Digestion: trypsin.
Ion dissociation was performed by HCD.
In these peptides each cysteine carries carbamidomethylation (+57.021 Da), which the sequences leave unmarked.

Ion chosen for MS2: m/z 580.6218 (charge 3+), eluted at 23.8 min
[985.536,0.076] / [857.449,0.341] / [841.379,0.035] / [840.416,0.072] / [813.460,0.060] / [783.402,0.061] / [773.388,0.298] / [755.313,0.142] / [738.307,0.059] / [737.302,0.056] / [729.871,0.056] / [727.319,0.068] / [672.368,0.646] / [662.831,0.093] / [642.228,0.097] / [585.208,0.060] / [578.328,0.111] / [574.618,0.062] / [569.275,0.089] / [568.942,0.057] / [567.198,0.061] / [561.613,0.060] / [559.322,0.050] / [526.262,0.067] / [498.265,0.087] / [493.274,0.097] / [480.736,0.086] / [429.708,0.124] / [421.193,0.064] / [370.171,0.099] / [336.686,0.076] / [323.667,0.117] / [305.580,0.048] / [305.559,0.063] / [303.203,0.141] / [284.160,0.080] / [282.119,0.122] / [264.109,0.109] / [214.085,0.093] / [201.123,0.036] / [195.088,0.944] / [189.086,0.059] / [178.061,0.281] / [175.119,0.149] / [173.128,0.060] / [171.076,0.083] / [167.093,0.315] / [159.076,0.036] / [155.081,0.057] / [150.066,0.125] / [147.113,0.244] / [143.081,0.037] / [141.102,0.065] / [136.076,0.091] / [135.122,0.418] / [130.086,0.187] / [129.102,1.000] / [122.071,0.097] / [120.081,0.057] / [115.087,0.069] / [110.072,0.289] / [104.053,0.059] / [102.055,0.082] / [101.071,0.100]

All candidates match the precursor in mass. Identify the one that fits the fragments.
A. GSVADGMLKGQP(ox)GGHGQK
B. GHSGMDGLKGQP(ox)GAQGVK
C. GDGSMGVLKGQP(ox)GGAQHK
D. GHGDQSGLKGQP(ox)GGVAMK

It is B, GHSGMDGLKGQP(ox)GAQGVK.

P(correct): 90%
Ion assignments: 147.113 = y1, 303.203 = y3, 559.322 = y6, 672.368 = y7, 336.686 = y7(2+), 857.449 = y9, 985.536 = y10, 493.274 = y10(2+), 578.328 = y12(2+), 729.871 = y15(2+), 773.388 = y16(2+), 561.613 = y17(3+), 195.088 = b2, 282.119 = b3, 585.208 = b6, 642.228 = b7, 755.313 = b8, 129.102 = y1-H2O, 130.086 = y1-NH3, 783.402 = y8-NH3, 840.416 = y9-NH3, 264.109 = b3-H2O, 567.198 = b6-H2O, 737.302 = b8-H2O, 167.093 = a2, 727.319 = a8, 574.618 = precursor-H2O(3+), 143.081 = internal P(ox)G-CO, 171.076 = internal P(ox)G, 370.171 = internal QP(ox)GA, 526.262 = internal P(ox)GAQGV, 101.071 = imm. Q, 104.053 = imm. M, 110.072 = imm. H